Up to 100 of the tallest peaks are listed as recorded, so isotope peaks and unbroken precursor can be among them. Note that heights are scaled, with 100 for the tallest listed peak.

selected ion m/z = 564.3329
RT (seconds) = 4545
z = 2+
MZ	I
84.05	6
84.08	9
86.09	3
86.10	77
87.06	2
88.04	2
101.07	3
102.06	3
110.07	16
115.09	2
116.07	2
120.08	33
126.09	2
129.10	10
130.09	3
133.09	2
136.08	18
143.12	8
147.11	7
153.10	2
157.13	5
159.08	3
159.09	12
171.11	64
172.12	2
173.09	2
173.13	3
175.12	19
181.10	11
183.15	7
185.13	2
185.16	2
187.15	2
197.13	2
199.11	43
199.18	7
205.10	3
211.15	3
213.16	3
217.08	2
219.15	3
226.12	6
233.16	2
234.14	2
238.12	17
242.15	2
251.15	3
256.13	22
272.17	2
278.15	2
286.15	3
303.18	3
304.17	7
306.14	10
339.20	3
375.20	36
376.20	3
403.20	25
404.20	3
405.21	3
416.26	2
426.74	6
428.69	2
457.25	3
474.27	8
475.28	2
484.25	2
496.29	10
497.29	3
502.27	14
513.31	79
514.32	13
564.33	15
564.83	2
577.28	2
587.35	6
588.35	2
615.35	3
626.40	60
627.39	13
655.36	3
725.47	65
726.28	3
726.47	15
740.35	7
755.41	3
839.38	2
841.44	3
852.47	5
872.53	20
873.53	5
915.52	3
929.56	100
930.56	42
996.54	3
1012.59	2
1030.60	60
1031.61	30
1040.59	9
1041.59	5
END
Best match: PTGFVLPIQR
ID confidence: 99%
Mods: none; Molecular formula: C53H86N14O13; Monoisotopic mass: 1126.6499 Da; Error: +1.2 ppm; Explained intensity: 81%; Residues the ladder does not order: none
Peaks accounted for: 175.12: y(1), 303.18: y(2), 416.26: y(3), 513.31: y(4), 626.40: y(5), 725.47: y(6), 872.53: y(7), 929.56: y(8), 1030.60: y(9), 199.11: b(2), 256.13: b(3), 403.20: b(4), 502.27: b(5), 615.35: b(6), 286.15: y(2)-NH3, 496.29: y(4)-NH3, 1012.59: y(9)-H2O, 181.10: b(2)-H2O, 238.12: b(3)-H2O, 484.25: b(5)-H2O, 171.11: a(2), 375.20: a(4), 474.27: a(5), 587.35: a(6), 564.33: p²⁺, 159.08: int TG, 183.15: int LP-CO, 185.16: int VL-CO, 205.10: int GF, 211.15: int LP, 213.16: int VL, 242.15: int IQ, 304.17: int GFV, 306.14: int TGF, 339.20: int PIQ, 405.21: int TGFV, 84.05: Q-NH3 immonium, 86.10: L/I immonium, 101.07: Q immonium, 120.08: F immonium, 172.12: a(2) iso1, 376.20: a(4) iso1, 404.20: b(4) iso1, 475.28: a(5) iso1, 497.29: y(4)-NH3 iso1, 514.32: y(4) iso1, 564.83: p²⁺ iso1, 588.35: a(6) iso1, 726.47: y(6) iso1, 873.53: y(7) iso1, 930.56: y(8) iso1, 1031.61: y(9) iso1

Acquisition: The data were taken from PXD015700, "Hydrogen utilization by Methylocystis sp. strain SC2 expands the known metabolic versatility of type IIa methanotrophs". Sampled organism(s): Methylocystis hydrogenophila. The sample: strain: SC2; material: cells. Protease for the digest: trypsin. The measurements were made on Q Exactive.